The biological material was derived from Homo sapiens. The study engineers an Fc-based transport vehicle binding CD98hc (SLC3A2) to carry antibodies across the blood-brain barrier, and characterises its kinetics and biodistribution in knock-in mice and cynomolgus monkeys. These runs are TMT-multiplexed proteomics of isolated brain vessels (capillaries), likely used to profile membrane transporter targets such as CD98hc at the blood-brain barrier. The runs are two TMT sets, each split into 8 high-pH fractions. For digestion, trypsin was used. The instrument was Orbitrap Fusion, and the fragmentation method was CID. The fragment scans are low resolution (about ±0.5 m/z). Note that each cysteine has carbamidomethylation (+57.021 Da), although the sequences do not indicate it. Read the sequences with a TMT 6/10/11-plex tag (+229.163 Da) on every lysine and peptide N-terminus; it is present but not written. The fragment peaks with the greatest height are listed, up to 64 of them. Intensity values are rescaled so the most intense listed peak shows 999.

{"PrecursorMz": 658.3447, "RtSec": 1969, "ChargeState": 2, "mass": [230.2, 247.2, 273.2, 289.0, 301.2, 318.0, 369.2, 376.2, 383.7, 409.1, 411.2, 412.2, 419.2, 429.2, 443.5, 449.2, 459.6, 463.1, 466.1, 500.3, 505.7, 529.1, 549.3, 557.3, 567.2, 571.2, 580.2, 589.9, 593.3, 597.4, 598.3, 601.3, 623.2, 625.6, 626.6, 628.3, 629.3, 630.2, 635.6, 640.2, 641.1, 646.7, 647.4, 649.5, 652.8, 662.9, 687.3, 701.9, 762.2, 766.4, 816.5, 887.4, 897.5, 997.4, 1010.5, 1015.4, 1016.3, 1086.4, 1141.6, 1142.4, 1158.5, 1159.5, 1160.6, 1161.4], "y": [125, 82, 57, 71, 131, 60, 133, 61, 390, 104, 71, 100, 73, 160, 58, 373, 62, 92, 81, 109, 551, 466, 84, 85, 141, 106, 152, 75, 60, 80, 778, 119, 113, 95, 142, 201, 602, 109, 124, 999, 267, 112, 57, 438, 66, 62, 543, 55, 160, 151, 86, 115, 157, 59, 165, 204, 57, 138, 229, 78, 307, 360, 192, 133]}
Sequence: AQAEHMLMR
P(correct): 99%
Modifications: only the fixed ones
Elemental formula: C52[13C]4H95N16[15N]O15S2
Calculated mass: 1314.6740 Da
Explained intensity: 44%
Backbone bonds with an ion: 8 of 8
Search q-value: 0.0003
Order not shown by the fragments: none
Peak assignments: a_1 (273.2), b_1 (301.2), b_5^2+ (383.7), b_2-H2O (411.2), b_2-NH3 (412.2), y_3 (419.2), b_2 (429.2), b_6^2+ (449.2), b_3 (500.3), b_7^2+ (505.7), a_4 (601.3), b_4 (629.3), b_4 iso1 (630.2), prec-H2O^2+ (649.5), y_5 (687.3), b_5 (766.4), y_6 (816.5), y_7 (887.4), b_6 (897.5), y_8-H2O (997.4), b_7 (1010.5), y_8 (1015.4), y_8 iso1 (1016.3), b_8 (1141.6), b_8 iso1 (1142.4)